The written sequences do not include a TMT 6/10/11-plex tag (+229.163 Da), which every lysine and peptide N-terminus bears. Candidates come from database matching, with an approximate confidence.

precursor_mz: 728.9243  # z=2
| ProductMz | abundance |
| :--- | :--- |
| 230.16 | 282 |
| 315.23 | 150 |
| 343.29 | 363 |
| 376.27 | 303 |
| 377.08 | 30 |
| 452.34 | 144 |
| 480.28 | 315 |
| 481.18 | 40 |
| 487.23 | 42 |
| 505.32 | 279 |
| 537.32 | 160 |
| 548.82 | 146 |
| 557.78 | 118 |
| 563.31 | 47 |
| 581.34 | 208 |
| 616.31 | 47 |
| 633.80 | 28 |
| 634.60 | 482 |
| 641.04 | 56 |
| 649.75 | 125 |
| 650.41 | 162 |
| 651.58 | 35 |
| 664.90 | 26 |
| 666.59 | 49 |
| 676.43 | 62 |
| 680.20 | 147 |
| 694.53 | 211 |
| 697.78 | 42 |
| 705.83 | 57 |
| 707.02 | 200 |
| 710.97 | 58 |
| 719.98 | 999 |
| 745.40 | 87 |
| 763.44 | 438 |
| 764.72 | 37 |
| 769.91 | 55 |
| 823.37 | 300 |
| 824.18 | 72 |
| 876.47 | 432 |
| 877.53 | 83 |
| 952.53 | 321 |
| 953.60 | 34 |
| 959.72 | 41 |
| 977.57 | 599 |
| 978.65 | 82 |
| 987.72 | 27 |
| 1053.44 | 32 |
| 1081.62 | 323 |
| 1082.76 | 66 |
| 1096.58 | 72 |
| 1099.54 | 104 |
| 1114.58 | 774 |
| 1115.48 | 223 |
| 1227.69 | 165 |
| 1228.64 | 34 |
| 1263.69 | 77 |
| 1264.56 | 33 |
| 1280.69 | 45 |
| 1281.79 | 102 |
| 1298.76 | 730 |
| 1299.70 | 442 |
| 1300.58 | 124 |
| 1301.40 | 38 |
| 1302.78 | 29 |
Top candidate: LHTLEEEK (99%)
Theoretical neutral mass: 1455.8339 Da | Error: +0.1 ppm | Bonds covered: 7 of 7 | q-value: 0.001 | Protein match: Structural maintenance of chromosomes protein 3 (SMC3, Q9UQE7) | Location: 200-207 | Species: Homo sapiens | Measured neutral mass: 1455.834 Da | Order not shown by the fragments: none
Peaks accounted for:
ion	m/z
a1	315.23
b1	343.29
y1	376.27
y1 isotope	377.08
a2	452.34
b2	480.28
b2 isotope	481.18
y2-H2O	487.23
y2	505.32
y7-H2O++	548.82
y7++	557.78
b3-H2O	563.31
b3	581.34
y3-H2O	616.31
b4-H2O	676.43
b4	694.53
p-H2O++	719.98
y4-H2O	745.40
y4	763.44
b5	823.37
b5 isotope	824.18
y5	876.47
y5 isotope	877.53
b6	952.53
b6 isotope	953.60
y6	977.57
y6 isotope	978.65
b7	1081.62
b7 isotope	1082.76
y7-H2O	1096.58
y7	1114.58
y7 isotope	1115.48

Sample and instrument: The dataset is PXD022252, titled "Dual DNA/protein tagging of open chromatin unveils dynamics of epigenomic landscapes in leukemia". Origin (species): Homo sapiens. Sample conditions: material: nuclear lysate; extract: streptavidin enrichment of biotin-tagged chromatin proteins. The digesting enzyme was trypsin. Precursors were fragmented using CID; instrument: LTQ Orbitrap. Fragments were measured at unit resolution, so match them within 0.5 m/z.